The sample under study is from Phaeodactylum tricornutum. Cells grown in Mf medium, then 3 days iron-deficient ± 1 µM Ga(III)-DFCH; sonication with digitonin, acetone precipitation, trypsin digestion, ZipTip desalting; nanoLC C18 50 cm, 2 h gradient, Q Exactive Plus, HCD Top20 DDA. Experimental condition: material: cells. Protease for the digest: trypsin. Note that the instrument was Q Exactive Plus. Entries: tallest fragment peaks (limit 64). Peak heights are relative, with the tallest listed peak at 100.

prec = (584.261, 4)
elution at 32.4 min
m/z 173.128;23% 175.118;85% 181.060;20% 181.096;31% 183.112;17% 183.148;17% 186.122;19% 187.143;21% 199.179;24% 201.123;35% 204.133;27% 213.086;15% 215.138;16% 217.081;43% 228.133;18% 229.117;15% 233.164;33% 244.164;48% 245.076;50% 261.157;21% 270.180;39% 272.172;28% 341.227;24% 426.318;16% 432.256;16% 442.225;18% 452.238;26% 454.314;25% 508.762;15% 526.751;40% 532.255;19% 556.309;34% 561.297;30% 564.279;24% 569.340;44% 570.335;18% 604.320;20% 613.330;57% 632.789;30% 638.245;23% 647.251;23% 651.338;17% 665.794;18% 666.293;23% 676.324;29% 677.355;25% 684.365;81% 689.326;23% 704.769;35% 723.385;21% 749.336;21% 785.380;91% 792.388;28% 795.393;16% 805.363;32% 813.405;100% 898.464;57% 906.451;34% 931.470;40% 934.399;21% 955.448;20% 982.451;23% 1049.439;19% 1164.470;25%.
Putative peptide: RLAIDDELDEDDEEDEKER, secure, 99%
Elemental formula: C93H148N26O44 | Theoretical neutral mass: 2333.0143 Da | Share of listed intensity explained: 33% | Bonds covered: 15 of 18 | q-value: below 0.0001 | Taxon: Phaeodactylum tricornutum | Order not shown by the fragments: R1-A3, K17-E18
Marked peaks: 813.405 b7; 175.118 y1; 684.365 b6; 569.340 b5; 704.769 y11++; 805.363 y6; 561.297 y4; 676.324 y5; 454.314 b4; 1164.470 y9; 341.227 b3; 638.245 y10-H2O++; 647.251 y10++; 934.399 y7; 1049.439 y8; 426.318 a4; 795.393 b7-H2O; 432.256 y3